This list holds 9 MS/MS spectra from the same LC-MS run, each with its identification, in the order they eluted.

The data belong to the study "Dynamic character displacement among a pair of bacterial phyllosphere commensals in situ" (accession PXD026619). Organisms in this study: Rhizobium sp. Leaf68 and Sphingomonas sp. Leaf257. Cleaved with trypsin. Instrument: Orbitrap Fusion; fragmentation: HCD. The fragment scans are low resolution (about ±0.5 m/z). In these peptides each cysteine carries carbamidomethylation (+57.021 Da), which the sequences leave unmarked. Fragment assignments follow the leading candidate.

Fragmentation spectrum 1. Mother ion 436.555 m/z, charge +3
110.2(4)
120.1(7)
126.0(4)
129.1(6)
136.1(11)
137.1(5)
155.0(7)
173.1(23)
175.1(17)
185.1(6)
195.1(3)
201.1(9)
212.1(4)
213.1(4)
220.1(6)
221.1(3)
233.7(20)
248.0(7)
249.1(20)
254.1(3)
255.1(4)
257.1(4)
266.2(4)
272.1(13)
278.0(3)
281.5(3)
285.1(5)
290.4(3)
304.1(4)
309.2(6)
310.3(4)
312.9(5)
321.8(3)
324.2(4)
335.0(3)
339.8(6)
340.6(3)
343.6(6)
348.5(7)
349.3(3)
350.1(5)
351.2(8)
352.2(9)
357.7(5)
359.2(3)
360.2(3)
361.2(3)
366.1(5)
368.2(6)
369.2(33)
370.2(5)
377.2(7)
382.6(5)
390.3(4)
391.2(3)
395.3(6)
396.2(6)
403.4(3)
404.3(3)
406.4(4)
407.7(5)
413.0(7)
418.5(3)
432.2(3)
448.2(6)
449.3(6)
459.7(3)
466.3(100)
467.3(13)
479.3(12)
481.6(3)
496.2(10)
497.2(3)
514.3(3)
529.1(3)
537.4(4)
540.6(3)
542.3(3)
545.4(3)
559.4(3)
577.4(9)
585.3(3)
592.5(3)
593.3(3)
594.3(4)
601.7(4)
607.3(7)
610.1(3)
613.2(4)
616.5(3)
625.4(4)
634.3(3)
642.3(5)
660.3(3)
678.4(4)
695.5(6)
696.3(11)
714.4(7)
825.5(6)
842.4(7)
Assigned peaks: y1 (175.1), y2 (272.1), y3 (369.2), y4 (466.3), y5 (594.3), b2 (201.1), b5 (613.2), b6 (714.4), y3-NH3 (352.2), y5-NH3 (577.4), b6-H2O (696.3), a2 (173.1), b4++ or y4++ (233.7), immonium F (120.1), y3 isotope (370.2), y4 isotope (467.3)
Interpretation: AEQHFTQPPPR
Estimated probability: 99%
Matched intensity: 41%
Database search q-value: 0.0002

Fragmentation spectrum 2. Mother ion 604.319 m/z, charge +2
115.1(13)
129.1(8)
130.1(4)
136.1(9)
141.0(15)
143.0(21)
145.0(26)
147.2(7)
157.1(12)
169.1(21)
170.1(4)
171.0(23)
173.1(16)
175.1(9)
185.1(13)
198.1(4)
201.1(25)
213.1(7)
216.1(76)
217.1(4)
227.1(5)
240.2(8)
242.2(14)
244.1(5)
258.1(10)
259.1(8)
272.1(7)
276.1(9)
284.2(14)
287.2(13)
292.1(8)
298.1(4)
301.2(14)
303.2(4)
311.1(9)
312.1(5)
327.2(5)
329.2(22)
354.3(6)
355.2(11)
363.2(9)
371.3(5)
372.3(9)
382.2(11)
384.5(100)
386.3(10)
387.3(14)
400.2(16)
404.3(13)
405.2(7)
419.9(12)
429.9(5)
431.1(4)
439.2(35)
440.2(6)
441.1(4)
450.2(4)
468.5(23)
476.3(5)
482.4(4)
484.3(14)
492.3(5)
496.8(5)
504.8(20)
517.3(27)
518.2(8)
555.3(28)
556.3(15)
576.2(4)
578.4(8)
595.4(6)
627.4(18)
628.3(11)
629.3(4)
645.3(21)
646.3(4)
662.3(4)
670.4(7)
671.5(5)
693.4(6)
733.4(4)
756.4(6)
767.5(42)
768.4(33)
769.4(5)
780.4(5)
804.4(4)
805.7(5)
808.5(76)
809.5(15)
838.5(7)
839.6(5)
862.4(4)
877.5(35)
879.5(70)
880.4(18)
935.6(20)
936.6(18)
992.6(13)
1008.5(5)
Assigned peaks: y1 (147.2), y2 (276.1), y3 (404.3), y4 (517.3), y5 (645.3), y6 (808.5), y7 (879.5), y8 (992.6), y8++ (496.8), b2 (145.0), b3 (216.1), b4 (329.2), b5 (400.2), b8 (804.4), y1-H2O (129.1), y2-H2O (258.1), y7-NH3 (862.4), b3-H2O (198.1), b4-H2O (311.1), b5-H2O (382.2), a4 (301.2), a5 (372.3), precursor-H2O++ (595.4), immonium Y (136.1), y4 isotope (518.2), y5 isotope (646.3), y6 isotope (809.5), y7 isotope (880.4)
Interpretation: SGALAYQLQEK
Estimated probability: 99%
Matched intensity: 37%
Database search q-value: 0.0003

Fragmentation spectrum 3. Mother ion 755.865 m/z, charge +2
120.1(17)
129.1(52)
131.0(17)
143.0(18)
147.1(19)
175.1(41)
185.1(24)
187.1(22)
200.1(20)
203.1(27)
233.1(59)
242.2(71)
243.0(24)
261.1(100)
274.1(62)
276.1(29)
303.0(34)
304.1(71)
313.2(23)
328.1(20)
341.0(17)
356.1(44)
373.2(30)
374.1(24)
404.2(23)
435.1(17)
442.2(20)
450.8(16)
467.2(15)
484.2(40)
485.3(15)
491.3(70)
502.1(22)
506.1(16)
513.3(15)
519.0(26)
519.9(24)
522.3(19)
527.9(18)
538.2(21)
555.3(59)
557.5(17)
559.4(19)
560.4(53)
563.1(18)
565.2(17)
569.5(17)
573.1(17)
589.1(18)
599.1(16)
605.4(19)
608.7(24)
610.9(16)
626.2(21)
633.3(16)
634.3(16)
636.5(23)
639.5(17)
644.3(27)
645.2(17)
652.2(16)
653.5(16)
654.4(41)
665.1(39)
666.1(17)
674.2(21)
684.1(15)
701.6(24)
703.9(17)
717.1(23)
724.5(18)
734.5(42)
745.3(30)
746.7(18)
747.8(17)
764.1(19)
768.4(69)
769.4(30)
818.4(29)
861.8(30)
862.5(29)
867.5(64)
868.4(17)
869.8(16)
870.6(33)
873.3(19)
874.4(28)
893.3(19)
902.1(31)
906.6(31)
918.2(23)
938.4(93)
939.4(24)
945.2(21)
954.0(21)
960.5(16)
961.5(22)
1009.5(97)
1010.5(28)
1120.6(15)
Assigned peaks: y1 (147.1), y2 (276.1), y3 (404.2), y4 (491.3), y5 (654.4), y6 (768.4), y7 (867.5), y8 (938.4), y9 (1009.5), y10++ (569.5), b2 (261.1), b3 (374.1), b4 (502.1), b5 (573.1), b6 (644.3), y1-H2O (129.1), y10-NH3 (1120.6), b3-H2O (356.1), b4-H2O (484.2), b5-H2O (555.3), a2 (233.1), y6 isotope (769.4), y7 isotope (868.4), y8 isotope (939.4), y9 isotope (1010.5)
Interpretation: EMLQAAVNYSQEK
Estimated probability: 99%
Matched intensity: 38%
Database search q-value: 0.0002

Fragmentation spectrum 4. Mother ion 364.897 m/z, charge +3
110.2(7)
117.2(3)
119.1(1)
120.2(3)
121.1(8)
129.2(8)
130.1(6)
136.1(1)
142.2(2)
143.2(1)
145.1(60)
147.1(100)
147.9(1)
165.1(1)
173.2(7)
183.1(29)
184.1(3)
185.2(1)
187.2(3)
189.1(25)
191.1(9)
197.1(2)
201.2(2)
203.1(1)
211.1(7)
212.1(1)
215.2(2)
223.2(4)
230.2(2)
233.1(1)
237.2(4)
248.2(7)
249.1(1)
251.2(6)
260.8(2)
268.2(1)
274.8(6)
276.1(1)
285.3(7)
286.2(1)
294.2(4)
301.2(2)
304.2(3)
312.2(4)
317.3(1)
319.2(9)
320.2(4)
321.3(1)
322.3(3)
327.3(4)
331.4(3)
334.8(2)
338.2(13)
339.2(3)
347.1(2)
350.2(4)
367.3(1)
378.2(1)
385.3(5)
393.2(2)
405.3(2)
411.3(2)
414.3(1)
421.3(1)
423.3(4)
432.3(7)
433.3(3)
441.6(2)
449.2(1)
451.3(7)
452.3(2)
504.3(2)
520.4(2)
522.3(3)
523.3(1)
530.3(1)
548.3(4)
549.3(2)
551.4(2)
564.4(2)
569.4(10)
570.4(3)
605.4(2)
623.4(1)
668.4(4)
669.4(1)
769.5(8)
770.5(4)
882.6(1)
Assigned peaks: y1 (147.1), y2 (248.2), y3 (319.2), y4 (432.3), y5 (569.4), y5++ (285.3), y6 (668.4), y6++ (334.8), y7 (769.5), y7++ (385.3), b2 (211.1), b6++ (331.4), b8++ (423.3), y1-H2O (129.2), y2-H2O (230.2), a2 (183.1), immonium H (110.2), y5 isotope (570.4), y6 isotope (669.4), y7 isotope (770.5)
Interpretation: LPITVHIATK
Estimated probability: 99%
Matched intensity: 46%
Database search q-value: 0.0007

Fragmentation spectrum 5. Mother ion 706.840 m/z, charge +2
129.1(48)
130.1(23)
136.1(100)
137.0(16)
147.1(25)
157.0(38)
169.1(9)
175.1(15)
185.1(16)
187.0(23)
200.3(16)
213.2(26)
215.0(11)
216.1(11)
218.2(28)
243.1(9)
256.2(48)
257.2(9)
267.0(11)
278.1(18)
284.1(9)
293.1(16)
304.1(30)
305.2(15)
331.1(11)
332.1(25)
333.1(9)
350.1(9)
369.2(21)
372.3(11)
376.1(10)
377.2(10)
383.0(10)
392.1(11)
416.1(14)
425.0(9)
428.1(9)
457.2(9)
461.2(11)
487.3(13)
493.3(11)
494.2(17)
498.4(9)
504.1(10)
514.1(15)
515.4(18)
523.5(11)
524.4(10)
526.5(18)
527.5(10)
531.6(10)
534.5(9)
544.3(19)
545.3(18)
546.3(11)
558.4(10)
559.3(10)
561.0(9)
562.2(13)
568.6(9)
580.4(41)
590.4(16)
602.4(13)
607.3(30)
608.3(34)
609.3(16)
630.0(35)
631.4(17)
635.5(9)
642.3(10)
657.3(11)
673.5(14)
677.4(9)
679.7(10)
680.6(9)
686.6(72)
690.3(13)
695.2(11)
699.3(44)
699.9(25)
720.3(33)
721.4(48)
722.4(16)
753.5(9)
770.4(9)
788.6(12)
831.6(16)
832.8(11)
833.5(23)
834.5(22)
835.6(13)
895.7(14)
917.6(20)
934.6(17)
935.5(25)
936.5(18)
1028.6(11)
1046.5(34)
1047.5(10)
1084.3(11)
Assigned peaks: y1 (147.1), y2 (278.1), y3 (392.1), y4 (493.3), y5 (607.3), y6 (720.3), y7 (833.5), y8 (934.6), y11++ (642.3), b2 (187.0), b3 (350.1), b5 (580.4), y1-H2O (129.1), y9-NH3 (1046.5), b2-H2O (169.1), b3-H2O (332.1), b4-H2O (461.2), b5-H2O (562.2), immonium Y (136.1), y9-NH3 isotope (1047.5)
Interpretation: EGYETLLNTNMK
Estimated probability: 99%
Matched intensity: 28%
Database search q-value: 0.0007

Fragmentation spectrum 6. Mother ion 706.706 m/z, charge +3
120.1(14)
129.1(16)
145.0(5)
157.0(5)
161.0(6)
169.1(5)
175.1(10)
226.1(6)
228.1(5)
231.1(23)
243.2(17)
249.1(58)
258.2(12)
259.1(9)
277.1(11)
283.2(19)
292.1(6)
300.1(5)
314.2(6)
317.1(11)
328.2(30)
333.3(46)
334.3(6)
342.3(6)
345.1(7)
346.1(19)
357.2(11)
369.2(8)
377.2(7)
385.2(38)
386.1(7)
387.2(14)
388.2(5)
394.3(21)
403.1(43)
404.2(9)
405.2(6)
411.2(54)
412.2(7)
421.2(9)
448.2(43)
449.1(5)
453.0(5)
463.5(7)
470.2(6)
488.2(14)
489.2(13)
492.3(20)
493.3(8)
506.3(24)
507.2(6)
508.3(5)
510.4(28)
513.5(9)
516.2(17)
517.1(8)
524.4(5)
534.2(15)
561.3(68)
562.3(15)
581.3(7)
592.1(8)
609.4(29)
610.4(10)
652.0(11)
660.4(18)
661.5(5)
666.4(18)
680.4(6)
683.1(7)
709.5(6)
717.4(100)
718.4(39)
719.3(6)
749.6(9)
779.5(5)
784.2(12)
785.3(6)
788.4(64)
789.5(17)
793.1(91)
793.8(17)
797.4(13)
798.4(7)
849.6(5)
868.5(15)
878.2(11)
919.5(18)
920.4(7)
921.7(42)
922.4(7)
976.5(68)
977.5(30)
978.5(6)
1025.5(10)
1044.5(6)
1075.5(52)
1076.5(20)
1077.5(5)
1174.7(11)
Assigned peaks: y1 (175.1), y3 (333.3), y4 (448.2), y5 (561.3), y6 (660.4), y7 (717.4), y8 (788.4), y9 (919.5), y10 (976.5), y11 (1075.5), y12 (1174.7), y13++ (652.0), y16++ (793.1), y17++ (849.6), y18++ (878.2), y19++ (921.7), b2 (277.1), b4 (421.2), b5 (534.2), b16++ (779.5), b3-H2O (346.1), b4-H2O (403.1), b5-H2O (516.2), b10-H2O (1025.5), b10-H2O++ (513.5), a2 (249.1), a5 (506.3), immonium F (120.1), b4-H2O isotope (404.2), y4 isotope (449.1), b5-H2O isotope (517.1), y5 isotope (562.3), y6 isotope (661.5), y7 isotope (718.4), y8 isotope (789.5), y9 isotope (920.4), y10 isotope (977.5), y11 isotope (1076.5)
Interpretation: EFSGLPANKVVGMAGVLDSAR
Estimated probability: 99%
Matched intensity: 60%
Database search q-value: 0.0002

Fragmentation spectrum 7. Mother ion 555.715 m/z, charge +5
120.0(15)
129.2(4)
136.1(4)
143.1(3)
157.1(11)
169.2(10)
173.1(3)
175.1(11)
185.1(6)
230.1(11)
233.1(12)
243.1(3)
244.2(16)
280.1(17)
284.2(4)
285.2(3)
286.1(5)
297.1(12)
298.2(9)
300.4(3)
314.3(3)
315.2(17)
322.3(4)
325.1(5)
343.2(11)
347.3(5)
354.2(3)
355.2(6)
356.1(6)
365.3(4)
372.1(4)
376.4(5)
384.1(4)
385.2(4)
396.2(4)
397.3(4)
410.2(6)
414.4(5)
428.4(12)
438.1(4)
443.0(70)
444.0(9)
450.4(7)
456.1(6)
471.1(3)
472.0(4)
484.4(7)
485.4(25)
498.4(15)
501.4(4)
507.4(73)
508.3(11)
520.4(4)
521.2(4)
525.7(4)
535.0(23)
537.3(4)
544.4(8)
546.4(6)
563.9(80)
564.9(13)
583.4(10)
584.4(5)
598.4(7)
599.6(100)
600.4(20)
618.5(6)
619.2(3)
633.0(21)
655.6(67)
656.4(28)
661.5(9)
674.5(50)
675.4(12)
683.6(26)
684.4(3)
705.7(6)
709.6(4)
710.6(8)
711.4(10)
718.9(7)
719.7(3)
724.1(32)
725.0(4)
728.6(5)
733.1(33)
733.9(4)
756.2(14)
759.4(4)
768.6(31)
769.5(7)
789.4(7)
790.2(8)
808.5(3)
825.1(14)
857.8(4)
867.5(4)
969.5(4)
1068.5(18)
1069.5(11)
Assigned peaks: y1 (175.1), y4 (501.4), y6 (728.6), y8++ (443.0), y9++ (507.4), y11++ (599.6), y12++ (655.6), y14++ (756.2), b8 (969.5), b8++ (485.4), b9 (1068.5), b9++ (535.0), b11++ (633.0), b12++ (683.6), b13++ (733.1), b14++ (789.4), b15++ (825.1), y1-H2O (157.1), y6-NH3 (711.4), b2-H2O (243.1), b12-H2O++ (674.5), b13-H2O++ (724.1), a2 (233.1), y10++ or y16-H2O+++ (563.9), b10++ or y5-NH3 (583.4), immonium F (120.0), b9 isotope (1069.5)
Interpretation: LFQDDGRHVPVTVLALEGVQVVARR
Estimated probability: 99%
Matched intensity: 59%
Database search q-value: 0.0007

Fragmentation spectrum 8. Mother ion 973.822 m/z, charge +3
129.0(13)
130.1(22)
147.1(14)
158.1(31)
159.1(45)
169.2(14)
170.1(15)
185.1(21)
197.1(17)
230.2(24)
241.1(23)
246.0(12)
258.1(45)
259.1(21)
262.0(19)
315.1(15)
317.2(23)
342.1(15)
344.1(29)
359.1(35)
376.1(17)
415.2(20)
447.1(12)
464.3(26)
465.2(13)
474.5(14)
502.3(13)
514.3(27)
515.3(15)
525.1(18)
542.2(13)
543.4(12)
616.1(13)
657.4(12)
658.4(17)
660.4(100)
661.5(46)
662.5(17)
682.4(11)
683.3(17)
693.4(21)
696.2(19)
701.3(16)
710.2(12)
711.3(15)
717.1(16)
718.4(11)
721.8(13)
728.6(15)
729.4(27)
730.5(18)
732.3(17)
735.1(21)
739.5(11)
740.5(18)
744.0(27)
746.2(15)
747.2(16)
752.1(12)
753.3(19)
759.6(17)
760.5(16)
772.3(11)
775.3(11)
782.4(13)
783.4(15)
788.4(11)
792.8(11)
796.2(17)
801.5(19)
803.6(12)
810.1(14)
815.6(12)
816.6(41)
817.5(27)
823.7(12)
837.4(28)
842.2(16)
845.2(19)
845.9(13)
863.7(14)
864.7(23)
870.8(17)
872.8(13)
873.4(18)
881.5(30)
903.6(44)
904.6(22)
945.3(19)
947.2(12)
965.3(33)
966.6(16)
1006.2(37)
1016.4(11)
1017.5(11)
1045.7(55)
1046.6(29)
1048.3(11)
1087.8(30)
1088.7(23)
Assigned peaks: y1 (147.1), y3 (317.2), y4 (464.3), y6 (660.4), y7 (759.6), y8 (816.6), y9 (903.6), y11 (1045.7), y21++ (1006.2), y22++ (1087.8), b2 (258.1), b3 (359.1), b12++ (739.5), b15++ (845.9), b16++ (881.5), b6-NH3 (729.4), a2 (230.2), immonium W (159.1), y6 isotope (661.5), y8 isotope (817.5), y9 isotope (904.6), y11 isotope (1046.6)
Interpretation: WATCNIYSTQDHAAAAIAASGVPVFAVK
Estimated probability: 99%
Matched intensity: 37%
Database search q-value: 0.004

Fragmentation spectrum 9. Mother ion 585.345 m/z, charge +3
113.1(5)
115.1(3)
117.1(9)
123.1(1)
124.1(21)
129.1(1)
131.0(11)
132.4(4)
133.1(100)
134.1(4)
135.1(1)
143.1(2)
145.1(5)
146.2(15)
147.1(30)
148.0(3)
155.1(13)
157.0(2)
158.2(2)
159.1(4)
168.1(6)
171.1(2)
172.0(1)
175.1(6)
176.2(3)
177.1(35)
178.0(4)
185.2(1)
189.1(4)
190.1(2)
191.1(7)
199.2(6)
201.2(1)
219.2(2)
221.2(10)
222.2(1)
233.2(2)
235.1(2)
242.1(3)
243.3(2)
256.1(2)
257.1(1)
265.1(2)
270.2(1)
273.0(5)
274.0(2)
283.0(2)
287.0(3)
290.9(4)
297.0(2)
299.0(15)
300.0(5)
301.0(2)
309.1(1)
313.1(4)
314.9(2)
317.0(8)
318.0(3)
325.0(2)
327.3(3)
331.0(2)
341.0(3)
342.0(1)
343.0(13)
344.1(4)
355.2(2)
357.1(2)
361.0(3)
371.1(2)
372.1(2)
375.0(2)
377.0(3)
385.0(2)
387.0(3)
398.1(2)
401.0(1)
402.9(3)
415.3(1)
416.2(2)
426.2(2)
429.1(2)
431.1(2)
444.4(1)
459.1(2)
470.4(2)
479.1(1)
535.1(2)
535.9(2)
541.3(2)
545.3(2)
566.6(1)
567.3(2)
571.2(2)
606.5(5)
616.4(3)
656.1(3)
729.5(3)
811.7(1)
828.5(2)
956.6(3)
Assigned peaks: y1 (175.1), y5 (616.4), y6 (729.5), y7 (828.5), y8 (956.6), y11++ (606.5), y12++ (656.1), b2 (159.1), b4 (331.0), b8++ (343.0), b4-H2O (313.1), a2 (131.0)
Interpretation: TGDGLVAALQVLAELKR
Estimated probability: 90%
Matched intensity: 12%
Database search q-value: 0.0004